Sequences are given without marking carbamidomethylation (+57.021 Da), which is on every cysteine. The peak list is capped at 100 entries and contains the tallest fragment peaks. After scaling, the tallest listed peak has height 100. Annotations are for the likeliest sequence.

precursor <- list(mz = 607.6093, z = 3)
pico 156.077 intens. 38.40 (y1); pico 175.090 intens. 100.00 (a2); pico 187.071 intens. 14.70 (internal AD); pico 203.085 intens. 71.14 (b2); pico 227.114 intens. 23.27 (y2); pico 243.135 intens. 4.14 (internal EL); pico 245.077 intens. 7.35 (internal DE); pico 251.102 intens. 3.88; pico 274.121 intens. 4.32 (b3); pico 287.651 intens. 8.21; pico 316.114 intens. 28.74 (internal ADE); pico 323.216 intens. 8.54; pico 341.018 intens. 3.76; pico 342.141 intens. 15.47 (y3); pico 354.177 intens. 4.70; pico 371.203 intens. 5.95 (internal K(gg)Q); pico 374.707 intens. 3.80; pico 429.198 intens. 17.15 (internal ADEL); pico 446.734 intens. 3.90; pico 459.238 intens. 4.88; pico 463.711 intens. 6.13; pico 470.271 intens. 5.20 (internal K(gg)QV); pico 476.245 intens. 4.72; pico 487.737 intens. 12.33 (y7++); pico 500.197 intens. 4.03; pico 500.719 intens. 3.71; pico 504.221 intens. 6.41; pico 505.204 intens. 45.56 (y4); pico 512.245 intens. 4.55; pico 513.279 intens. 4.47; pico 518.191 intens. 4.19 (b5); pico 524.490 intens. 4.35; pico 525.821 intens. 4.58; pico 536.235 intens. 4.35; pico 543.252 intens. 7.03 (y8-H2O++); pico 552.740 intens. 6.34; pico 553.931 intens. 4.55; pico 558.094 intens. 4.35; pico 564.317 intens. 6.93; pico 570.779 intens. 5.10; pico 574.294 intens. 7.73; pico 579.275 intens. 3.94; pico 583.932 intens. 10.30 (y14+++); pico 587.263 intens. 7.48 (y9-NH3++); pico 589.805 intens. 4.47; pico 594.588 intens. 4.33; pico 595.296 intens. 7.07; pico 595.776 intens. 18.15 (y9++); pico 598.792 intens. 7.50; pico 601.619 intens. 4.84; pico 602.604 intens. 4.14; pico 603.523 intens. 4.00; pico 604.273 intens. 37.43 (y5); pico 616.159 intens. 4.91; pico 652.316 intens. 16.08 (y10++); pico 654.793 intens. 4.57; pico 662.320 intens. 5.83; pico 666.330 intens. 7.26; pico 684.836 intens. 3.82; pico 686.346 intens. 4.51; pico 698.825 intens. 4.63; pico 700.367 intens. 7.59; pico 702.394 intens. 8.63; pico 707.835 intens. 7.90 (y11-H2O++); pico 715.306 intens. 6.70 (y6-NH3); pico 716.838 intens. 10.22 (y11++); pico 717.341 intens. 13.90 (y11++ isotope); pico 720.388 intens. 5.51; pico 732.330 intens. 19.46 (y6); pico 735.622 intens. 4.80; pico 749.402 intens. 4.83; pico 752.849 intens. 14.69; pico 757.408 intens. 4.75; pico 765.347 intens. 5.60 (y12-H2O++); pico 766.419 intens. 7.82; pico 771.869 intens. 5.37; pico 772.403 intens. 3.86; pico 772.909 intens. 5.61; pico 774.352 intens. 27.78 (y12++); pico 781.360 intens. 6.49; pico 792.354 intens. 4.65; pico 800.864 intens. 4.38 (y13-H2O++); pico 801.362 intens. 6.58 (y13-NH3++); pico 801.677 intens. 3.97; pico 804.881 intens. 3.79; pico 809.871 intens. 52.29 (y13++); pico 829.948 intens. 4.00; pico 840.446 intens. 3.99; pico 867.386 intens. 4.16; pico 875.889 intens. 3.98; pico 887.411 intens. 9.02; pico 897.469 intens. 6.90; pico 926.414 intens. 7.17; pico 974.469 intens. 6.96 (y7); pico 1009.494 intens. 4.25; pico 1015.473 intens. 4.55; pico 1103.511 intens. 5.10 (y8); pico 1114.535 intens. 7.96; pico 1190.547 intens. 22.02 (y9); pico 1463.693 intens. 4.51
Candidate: AMADELSEK(gg)QVYDAH [99%]
Precursor error: +0.8 ppm
Share of listed intensity explained: 66%
Residues the ladder does not order: none

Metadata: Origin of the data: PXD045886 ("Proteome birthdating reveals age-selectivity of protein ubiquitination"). The sample analysed here came from Homo sapiens. Enzyme used for proteolysis: trypsin. MS instrument: Orbitrap Fusion Lumos | fragmentation: HCD.